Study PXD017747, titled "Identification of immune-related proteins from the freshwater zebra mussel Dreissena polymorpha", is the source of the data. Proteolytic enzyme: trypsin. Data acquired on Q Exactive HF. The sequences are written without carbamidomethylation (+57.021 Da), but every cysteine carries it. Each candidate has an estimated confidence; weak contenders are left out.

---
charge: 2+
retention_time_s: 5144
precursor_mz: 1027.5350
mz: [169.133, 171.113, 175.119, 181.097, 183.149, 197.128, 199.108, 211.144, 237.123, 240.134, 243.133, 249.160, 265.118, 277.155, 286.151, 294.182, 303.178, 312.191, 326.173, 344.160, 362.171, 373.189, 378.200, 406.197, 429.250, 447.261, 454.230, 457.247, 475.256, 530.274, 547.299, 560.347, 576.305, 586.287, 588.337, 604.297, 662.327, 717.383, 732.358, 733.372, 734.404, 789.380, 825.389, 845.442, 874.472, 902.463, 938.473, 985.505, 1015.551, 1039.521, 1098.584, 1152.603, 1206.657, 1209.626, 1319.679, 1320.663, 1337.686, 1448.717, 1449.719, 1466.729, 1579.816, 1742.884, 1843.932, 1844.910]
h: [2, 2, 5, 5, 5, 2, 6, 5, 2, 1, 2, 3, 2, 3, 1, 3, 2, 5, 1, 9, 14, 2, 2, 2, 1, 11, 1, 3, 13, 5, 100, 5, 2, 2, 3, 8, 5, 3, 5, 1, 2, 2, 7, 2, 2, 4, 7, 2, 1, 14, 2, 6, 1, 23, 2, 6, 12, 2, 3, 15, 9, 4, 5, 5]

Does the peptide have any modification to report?
No modifications to list.

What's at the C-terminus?
Arginine (R)

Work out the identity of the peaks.
171.113 GL internal | 175.119 y1 | 181.097 PT-H2O internal | 183.149 a2 | 199.108 PT internal | 211.144 b2 | 237.123 TY-CO internal | 243.133 LE internal | 249.160 YL-CO internal | 265.118 TY internal | 277.155 YL internal | 286.151 y2-NH3 | 294.182 b3-H2O | 303.178 y2 | 312.191 b3 | 344.160 PTY-H2O internal | 362.171 PTY internal | 373.189 PFQ internal | 378.200 TYL internal | 406.197 YLE internal | 447.261 a4 | 457.247 b4-H2O | 475.256 b4 | 530.274 y4-NH3 | 547.299 y4 | 560.347 a5 | 588.337 b5 | 604.297 PTYLE internal | 662.327 y5 | 717.383 b6 | 732.358 PTYLEQ internal | 825.389 y6 | 845.442 b7 | 874.472 a8 | 902.463 b8 | 938.473 y7 | 1015.551 b9 | 1039.521 y8 | 1098.584 b10-H2O | 1152.603 y9 | 1209.626 y10 | 1319.679 y11-H2O | 1320.663 y11-NH3 | 1337.686 y11 | 1448.717 y12-H2O | 1449.719 y12-H2O isotope | 1466.729 y12 | 1579.816 y13 | 1742.884 y14 | 1843.932 y15

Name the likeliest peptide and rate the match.
IPTYLEQGLTLYDPFQR
Estimated probability: 99%
Alternatives: nothing close

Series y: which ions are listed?
y1, y2, y4, y5, y6, y7, y8, y9, y10, y11, y12, y13, y14 and y15.

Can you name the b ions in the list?
b2, b3, b4, b5, b6, b7, b8 and b9.